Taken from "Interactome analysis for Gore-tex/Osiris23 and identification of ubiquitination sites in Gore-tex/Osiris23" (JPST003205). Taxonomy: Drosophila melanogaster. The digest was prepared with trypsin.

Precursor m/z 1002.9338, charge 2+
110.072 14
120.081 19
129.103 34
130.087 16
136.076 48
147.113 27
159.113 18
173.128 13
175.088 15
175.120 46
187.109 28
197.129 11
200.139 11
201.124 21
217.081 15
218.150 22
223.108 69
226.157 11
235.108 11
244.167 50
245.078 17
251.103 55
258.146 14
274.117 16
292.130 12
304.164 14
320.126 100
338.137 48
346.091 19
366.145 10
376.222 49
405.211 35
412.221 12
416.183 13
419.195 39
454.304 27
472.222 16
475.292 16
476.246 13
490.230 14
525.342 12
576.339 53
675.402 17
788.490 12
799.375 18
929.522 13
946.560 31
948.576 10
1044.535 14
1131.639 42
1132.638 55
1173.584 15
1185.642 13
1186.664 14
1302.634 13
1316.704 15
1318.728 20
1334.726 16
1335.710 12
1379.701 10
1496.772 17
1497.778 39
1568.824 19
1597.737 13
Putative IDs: {"DEDDDLEEDFQEAPLPK": "99%"}
Calculated mass: 2003.8484 Da
Mass error: +2.3 ppm
Explained intensity: 18%
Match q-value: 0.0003
Protein's organism: Drosophila melanogaster
Measured neutral mass: 2003.853 Da
Order not fixed by the main ion series: D1-E2, D3-L6, D9-E12, P14-L15
Assigned peaks:
| m/z | ion |
|---|---|
| 120.081 | imm(F) |
| 129.103 | y1-H2O+ |
| 130.087 | y1-NH3+ |
| 147.113 | y1+ |
| 217.081 | a2+ |
| 226.157 | y2-H2O+ |
| 244.167 | y2+ |
| 245.078 | b2+ |
| 454.304 | y4+ |
| 525.342 | y5+ |
| 1044.535 | y9+ |
| 1173.584 | y10+ |
| 1302.634 | y11+ |